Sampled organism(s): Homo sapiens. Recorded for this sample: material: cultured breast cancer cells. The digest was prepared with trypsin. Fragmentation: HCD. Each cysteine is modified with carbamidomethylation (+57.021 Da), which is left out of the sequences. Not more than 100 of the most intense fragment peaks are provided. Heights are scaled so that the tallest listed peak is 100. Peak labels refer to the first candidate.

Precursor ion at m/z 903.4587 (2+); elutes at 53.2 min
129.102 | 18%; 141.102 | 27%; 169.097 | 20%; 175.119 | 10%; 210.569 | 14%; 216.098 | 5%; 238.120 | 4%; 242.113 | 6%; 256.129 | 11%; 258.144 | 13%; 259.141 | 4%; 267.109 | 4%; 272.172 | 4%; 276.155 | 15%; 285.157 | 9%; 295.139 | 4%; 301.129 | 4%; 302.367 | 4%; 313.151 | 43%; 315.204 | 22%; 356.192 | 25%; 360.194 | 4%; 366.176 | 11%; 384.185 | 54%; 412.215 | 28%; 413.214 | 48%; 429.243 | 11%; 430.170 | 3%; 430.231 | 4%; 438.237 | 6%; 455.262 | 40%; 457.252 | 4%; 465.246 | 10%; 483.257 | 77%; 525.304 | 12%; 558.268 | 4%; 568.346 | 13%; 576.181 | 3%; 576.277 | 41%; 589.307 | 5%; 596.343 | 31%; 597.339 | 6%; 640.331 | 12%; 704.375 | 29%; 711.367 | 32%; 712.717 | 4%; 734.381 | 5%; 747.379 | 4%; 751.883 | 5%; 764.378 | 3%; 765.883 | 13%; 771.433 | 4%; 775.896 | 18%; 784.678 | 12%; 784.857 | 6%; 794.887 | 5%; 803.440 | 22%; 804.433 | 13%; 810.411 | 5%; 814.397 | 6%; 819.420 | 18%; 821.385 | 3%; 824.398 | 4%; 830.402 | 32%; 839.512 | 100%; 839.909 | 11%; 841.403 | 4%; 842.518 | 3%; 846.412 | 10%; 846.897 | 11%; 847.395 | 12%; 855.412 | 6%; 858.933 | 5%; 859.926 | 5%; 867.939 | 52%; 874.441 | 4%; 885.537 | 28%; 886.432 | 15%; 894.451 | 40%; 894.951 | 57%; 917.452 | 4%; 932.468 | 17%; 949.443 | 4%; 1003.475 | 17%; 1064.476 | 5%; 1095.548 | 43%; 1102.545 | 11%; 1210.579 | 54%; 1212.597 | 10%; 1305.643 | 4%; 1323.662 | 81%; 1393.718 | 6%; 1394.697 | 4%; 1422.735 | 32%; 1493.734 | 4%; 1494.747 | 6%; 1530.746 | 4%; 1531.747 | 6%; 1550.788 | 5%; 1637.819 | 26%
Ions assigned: 129.102 is y1-H2O, 141.102 is a2, 169.097 is b2, 216.098 is internal SGA, 238.120 is b3-H2O, 242.113 is internal PSG, 256.129 is b3, 258.144 is y2-H2O, 267.109 is internal HE, 276.155 is y2, 285.157 is a4, 295.139 is b4-H2O, 301.129 is internal YH, 313.151 is b4, 356.192 is a5, 366.176 is b5-H2O, 384.185 is b5, 413.214 is y3, 430.170 is internal YHE, 455.262 is a6, 465.246 is b6-H2O, 483.257 is b6, 525.304 is internal PSGAVL, 558.268 is y4-H2O, 568.346 is a7, 576.277 is y4, 596.343 is b7, 704.375 is y5, 711.367 is b8, 747.379 is y12++, 765.883 is b14++, 775.896 is y13++, 803.440 is y6, 810.411 is y14-H2O++, 819.420 is y14++, 830.402 is b15++, 858.933 is y15-H2O++, 867.939 is y15++, 874.441 is b9, 894.451 is precursor-H2O++, 894.951 is precursor-NH3++, 1003.475 is b10, 1095.548 is y8, 1102.545 is b11, 1210.579 is y9, 1305.643 is y10-H2O, 1323.662 is y10, 1393.718 is b13, 1422.735 is y11, 1530.746 is b14, 1531.747 is b14 isotope, 1550.788 is y13, 1637.819 is y14
Match: APSGAVLDYEVKYHEK (0.99)
Molecular formula: C82H124N20O26
Calculated monoisotopic mass: 1804.8996 Da
Precursor error: +1.8 ppm
Explained intensity: 71%
Bond coverage: 15 of 15
Taxon: Homo sapiens
Measured neutral mass: 1804.903 Da